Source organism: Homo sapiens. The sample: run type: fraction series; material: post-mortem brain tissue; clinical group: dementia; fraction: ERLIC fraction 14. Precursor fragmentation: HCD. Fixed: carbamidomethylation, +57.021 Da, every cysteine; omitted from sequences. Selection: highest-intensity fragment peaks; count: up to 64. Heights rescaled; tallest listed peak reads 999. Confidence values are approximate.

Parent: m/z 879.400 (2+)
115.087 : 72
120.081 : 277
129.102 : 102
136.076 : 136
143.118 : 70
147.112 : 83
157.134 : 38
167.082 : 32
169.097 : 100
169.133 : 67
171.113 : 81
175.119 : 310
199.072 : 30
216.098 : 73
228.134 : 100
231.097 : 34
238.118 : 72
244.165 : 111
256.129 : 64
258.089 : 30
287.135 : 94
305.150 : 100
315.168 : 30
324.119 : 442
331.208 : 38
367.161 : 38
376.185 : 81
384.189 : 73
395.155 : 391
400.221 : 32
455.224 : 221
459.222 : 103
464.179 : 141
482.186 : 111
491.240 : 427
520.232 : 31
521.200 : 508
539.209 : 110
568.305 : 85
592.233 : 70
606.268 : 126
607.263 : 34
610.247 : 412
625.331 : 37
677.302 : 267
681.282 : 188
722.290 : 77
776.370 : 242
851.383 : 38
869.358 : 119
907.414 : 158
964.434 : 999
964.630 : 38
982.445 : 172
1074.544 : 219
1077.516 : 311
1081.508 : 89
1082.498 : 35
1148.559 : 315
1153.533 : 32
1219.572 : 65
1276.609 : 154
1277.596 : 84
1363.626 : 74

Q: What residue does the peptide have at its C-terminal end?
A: Arginine (R)

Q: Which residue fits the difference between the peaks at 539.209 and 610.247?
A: For a gap of 71.038, the match is alanine (A), with residue mass 71.037.

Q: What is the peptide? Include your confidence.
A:
* [Gln->pyro-Glu]-QDPASGAALGMVADCGVR (confidence 99%)

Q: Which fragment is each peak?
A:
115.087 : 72 [unknown]
120.081 : 277 [unknown]
129.102 : 102 [unknown]
136.076 : 136 [unknown]
143.118 : 70 [int(LG-CO)]
147.112 : 83 [unknown]
157.134 : 38 [unknown]
167.082 : 32 [unknown]
169.097 : 100 [int(PA)]
169.133 : 67 [unknown]
171.113 : 81 [int(LG)]
175.119 : 310 [y1]
199.072 : 30 [a2]
216.098 : 73 [int(ASG)]
228.134 : 100 [unknown]
231.097 : 34 [unknown]
238.118 : 72 [int(PAS-H2O)]
244.165 : 111 [unknown]
256.129 : 64 [int(PAS)]
258.089 : 30 [unknown]
287.135 : 94 [int(ASGA)]
305.150 : 100 [unknown]
315.168 : 30 [unknown]
324.119 : 442 [b3]
331.208 : 38 [y3]
367.161 : 38 [a4]
376.185 : 81 [unknown]
384.189 : 73 [int(PASGA)]
395.155 : 391 [b4]
400.221 : 32 [unknown]
455.224 : 221 [int(PASGAA)]
459.222 : 103 [unknown]
464.179 : 141 [b5-H2O]
482.186 : 111 [b5]
491.240 : 427 [y4]
520.232 : 31 [unknown]
521.200 : 508 [b6-H2O]
539.209 : 110 [b6]
568.305 : 85 [unknown]
592.233 : 70 [b7-H2O]
606.268 : 126 [y5]
607.263 : 34 [unknown]
610.247 : 412 [b7]
625.331 : 37 [unknown]
677.302 : 267 [y6]
681.282 : 188 [b8]
722.290 : 77 [unknown]
776.370 : 242 [y7]
851.383 : 38 [b10]
869.358 : 119 [unknown]
907.414 : 158 [y8]
964.434 : 999 [y9]
964.630 : 38 [unknown]
982.445 : 172 [unknown]
1074.544 : 219 [unknown]
1077.516 : 311 [y10]
1081.508 : 89 [b12]
1082.498 : 35 [unknown]
1148.559 : 315 [y11]
1153.533 : 32 [unknown]
1219.572 : 65 [unknown]
1276.609 : 154 [y13]
1277.596 : 84 [unknown]
1363.626 : 74 [y14]

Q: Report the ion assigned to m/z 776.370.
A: Identity of m/z 776.370: y7 - the last 7 residues (VADCGVR), charge 1+.

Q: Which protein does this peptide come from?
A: Succinate-semialdehyde dehydrogenase, mitochondrial (ALDH5A1, P51649), residues 79 to 96.

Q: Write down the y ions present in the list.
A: y1, y3, y4, y5, y6, y7, y8, y9, y10, y11, y13 and y14.

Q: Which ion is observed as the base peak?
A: The ion y9 accounts for m/z 964.434: the last 9 residues (GMVADCGVR), charge 1+.